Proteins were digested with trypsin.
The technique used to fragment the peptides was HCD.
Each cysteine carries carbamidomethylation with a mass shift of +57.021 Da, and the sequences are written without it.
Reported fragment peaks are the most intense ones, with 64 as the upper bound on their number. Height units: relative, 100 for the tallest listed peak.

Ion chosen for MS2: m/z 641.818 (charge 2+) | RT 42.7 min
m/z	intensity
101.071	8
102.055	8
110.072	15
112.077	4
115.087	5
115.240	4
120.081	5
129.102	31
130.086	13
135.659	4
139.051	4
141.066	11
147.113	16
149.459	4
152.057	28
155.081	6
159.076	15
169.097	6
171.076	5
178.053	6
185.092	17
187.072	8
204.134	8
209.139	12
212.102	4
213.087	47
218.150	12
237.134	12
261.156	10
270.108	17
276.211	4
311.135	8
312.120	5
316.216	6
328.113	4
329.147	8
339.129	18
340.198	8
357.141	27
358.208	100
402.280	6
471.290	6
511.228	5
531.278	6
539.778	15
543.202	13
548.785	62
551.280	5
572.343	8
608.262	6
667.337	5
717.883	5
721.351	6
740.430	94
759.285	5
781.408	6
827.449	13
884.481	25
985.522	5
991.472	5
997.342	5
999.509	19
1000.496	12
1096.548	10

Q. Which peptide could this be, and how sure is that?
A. ADPDGSPATLPGGK
Match probability: 99%

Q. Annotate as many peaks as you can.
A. 147.113 is y1; 204.134 is y2; 261.156 is y3; 358.208 is y4; 471.290 is y5; 572.343 is y6; 740.430 is y8; 884.481 is y10; 999.509 is y11; 548.785 is y12^2+; 187.072 is b2; 543.202 is b6; 129.102 is y1-H2O; 130.086 is y1-NH3; 340.198 is y4-H2O; 539.778 is y12-H2O^2+; 159.076 is a2; 155.081 is internal PG; 169.097 is internal PA; 185.092 is internal SP; 212.102 is internal PGG; 213.087 is internal DP; 270.108 is internal PDG; 328.113 is internal DPD; 357.141 is internal PDGS

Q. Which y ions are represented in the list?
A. y1, y2, y3, y4, y5, y6, y8, y10, y11 and y12.

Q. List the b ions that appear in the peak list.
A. b2 and b6.